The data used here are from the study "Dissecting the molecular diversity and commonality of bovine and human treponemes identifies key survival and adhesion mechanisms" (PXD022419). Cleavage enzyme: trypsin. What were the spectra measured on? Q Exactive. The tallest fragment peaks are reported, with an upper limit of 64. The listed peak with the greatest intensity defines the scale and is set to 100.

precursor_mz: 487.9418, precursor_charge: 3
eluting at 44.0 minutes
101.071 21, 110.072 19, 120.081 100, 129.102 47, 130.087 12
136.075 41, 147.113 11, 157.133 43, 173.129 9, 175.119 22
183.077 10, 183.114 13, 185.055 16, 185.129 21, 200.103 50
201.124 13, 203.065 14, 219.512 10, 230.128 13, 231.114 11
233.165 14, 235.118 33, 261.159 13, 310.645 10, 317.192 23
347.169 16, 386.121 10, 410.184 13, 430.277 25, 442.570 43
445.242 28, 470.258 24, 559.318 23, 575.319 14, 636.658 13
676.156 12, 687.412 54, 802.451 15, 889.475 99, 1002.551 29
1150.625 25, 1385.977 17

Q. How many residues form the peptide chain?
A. 13 residues in total.

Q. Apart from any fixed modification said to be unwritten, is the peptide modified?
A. No, there is none to report.

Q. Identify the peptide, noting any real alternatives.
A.
1) IAQFLSDKELAAR, confident

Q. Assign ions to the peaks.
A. 101.071 imm. Q, 120.081 imm. F, 157.133 a2, 173.129 LS-CO internal, 175.119 y1, 183.114 LS-H2O internal, 185.055 SD-H2O internal, 185.129 b2, 200.103 AQ internal, 201.124 LS internal, 203.065 SD internal, 233.165 FL-CO internal, 261.159 FL internal, 317.192 y3, 347.169 AQF internal, 430.277 y4, 445.242 y8++, 559.318 y5, 575.319 y10++, 687.412 y6, 802.451 y7, 889.475 y8, 1002.551 y9